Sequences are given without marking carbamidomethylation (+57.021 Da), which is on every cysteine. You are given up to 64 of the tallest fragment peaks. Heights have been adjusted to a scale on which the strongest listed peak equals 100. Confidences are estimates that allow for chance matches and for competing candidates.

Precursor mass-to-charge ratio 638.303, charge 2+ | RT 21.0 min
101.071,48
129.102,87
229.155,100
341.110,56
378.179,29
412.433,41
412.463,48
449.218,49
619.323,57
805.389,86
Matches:
- QDNIADAVACAK 0.90
Elemental formula: C51H86N16O20S
Calculated monoisotopic mass: 1274.5925 Da
Intensity explained: 69%
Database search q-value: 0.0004
Protein: Lysozyme C (LYZ, P61626)
Termini: one end was not made by the enzyme
Order taken from the database: Q1-I4, A5-D6, A7-V8, C10-K12
Ions assigned: 101.071 is a(1), 129.102 is y(1)-H2O, 341.110 is b(3)-NH3, 378.179 is y(3), 449.218 is y(4), 619.323 is y(6), 805.389 is y(8)

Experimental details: Sampled organism(s): Homo sapiens. Sample conditions: material: neutrophil extracellular trap proteins (nuclease-released); treatment: A23187 (calcium ionophore); dose: 3.8 µM; time: 4 h stimulation; medium: RPMI 1640 with 2% human AB serum. For digestion, trypsin was used. These spectra were measured on Q Exactive.